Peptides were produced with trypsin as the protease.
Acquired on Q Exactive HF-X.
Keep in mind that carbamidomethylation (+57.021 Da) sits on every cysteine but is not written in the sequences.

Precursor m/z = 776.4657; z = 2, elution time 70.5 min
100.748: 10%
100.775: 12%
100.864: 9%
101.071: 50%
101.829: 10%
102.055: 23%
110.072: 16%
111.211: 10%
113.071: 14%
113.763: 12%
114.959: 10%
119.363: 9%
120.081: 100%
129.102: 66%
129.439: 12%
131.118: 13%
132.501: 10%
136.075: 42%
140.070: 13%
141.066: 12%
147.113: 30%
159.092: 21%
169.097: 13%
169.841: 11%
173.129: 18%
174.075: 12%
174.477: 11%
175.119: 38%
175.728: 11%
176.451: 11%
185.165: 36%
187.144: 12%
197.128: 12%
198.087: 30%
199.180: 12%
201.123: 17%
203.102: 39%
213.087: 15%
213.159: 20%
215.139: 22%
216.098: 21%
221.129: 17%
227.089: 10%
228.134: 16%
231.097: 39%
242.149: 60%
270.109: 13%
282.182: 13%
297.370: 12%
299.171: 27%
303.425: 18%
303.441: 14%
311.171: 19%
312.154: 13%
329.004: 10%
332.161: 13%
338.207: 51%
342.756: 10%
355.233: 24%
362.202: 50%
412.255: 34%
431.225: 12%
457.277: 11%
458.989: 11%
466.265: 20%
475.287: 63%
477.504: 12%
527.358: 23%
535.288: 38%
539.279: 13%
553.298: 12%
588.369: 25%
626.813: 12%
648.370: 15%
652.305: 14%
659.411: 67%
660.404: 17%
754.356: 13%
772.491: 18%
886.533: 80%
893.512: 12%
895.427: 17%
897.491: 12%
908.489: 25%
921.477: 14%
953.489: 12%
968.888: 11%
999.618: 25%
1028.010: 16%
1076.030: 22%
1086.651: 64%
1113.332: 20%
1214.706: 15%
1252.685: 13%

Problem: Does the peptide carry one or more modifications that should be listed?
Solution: Yes. What should be reported: cyclisation to pyroglutamate on the N-terminus.

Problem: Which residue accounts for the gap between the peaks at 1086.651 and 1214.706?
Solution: They sit 128.055 apart, and that matches glutamine (Q) (residue mass 128.059).

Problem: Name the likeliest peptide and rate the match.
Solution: [Gln->pyro-Glu]-QILQSINIAILSQK (90%)

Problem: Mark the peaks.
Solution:
101.07  Imm-Q
129.10  y(1)-H2O
147.11  y(1)
197.13  a(2)
299.17  int NIA
338.21  b(3)
355.23  int ILQ
362.20  y(3)
412.26  int INIA
457.28  y(4)-H2O
466.27  b(4)
475.29  y(4)
535.29  b(5)-H2O
553.30  b(5)
588.37  y(5)
648.37  b(6)-H2O
659.41  y(6)
772.49  y(7)
886.53  y(8)
893.51  b(8)
999.62  y(9)
1086.65  y(10)
1214.71  y(11)

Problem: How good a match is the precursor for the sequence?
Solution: Error in ppm: +8.8 (calculated m/z 776.4589).

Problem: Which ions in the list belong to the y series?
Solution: y1, y3, y4, y5, y6, y7, y8, y9, y10 and y11.